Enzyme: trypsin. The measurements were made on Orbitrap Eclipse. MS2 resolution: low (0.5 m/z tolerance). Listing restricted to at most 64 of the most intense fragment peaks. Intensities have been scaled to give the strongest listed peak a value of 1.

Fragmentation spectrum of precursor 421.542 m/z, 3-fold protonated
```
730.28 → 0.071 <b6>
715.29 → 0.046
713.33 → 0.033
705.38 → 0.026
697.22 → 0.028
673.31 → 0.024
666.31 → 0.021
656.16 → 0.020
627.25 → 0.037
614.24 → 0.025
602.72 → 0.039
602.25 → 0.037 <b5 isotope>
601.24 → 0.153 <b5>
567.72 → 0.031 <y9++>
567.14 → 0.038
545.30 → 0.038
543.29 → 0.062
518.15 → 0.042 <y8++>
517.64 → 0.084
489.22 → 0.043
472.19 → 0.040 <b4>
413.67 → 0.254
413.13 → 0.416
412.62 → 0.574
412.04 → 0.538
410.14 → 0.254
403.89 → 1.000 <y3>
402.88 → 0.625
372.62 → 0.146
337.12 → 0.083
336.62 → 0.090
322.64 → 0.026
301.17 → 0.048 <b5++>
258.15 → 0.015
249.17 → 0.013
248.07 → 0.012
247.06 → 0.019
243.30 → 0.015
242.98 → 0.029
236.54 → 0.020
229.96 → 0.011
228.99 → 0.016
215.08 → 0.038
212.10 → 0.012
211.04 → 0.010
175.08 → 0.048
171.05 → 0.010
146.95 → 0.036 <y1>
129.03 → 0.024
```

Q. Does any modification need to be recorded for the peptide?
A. None to report.

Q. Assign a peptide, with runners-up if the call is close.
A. KVDEEEEEKK
Estimated confidence: near certain, 99%
Could also be: n/a

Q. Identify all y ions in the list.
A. y1, y3, y8 and y9.

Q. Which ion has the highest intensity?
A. m/z 403.89 corresponds to y3, i.e. the last 3 residues (EKK), charge 1+.